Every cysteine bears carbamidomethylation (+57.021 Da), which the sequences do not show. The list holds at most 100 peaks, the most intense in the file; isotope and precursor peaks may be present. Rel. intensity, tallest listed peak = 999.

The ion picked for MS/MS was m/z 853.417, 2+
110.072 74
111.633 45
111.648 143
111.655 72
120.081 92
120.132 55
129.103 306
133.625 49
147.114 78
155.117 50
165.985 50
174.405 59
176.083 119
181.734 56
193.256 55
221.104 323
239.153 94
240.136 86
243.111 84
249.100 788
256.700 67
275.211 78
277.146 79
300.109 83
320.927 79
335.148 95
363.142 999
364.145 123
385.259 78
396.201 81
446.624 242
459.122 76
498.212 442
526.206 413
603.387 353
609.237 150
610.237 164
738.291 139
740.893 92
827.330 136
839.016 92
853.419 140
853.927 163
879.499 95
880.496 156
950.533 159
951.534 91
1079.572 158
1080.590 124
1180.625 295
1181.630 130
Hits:
* [-17.0265]-QHNYTEAFESLQKK | 99%
Modifications: cyclisation to pyroglutamate on the N-terminus
Elemental formula: C76H112N20O25
Calculated mass: 1704.8107 Da
Share of listed intensity explained: 74%
Backbone bonds with an ion: 9 of 13
Protein: Muskelin (MKLN1, Q9UL63)
Protein's organism: Homo sapiens
Order not shown by the fragments: Q1-H2, F8-E9, S10-Q12
Annotation: 110.072 immonium H, 120.081 immonium F, 129.103 y1-H2O, 147.114 y1, 221.104 a2, 249.100 b2, 275.211 y2, 335.148 a3, 363.142 b3, 364.145 b3 isotope, 385.259 y3-H2O, 498.212 a4, 526.206 b4, 603.387 y5, 609.237 b5-H2O, 610.237 b5-NH3, 738.291 b6-H2O, 827.330 b7, 853.419 precursor++, 853.927 precursor++ isotope, 879.499 y7, 950.533 y8, 951.534 y8 isotope, 1079.572 y9, 1180.625 y10, 1181.630 y10 isotope

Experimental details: Species: Homo sapiens. Protein digestion was performed with trypsin. MS2 fragmentation method: HCD.